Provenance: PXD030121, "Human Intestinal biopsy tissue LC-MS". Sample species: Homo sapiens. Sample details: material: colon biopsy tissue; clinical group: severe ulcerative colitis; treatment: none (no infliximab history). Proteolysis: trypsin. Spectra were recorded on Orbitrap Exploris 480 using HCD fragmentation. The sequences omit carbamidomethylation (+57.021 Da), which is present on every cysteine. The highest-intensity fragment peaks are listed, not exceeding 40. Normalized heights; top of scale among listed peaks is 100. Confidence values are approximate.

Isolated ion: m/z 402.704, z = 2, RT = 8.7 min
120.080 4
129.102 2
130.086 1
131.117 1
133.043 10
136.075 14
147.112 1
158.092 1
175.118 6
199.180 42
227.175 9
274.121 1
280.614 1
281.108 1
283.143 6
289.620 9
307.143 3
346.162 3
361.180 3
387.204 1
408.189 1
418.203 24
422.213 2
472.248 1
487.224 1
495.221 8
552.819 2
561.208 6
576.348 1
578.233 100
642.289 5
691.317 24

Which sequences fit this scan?
LLCGGER
Match probability: 99%

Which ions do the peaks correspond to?
175.118 [y1] | 361.180 [y3] | 418.203 [y4] | 578.233 [y5] | 289.620 [y5^2] | 691.317 [y6] | 346.162 [y6^2] | 227.175 [b2] | 387.204 [b3] | 158.092 [y1-NH3] | 561.208 [y5-NH3] | 280.614 [y5-H2O^2] | 281.108 [y5-NH3^2] | 199.180 [a2] | 274.121 [int. LC] | 133.043 [imm. C(cam)]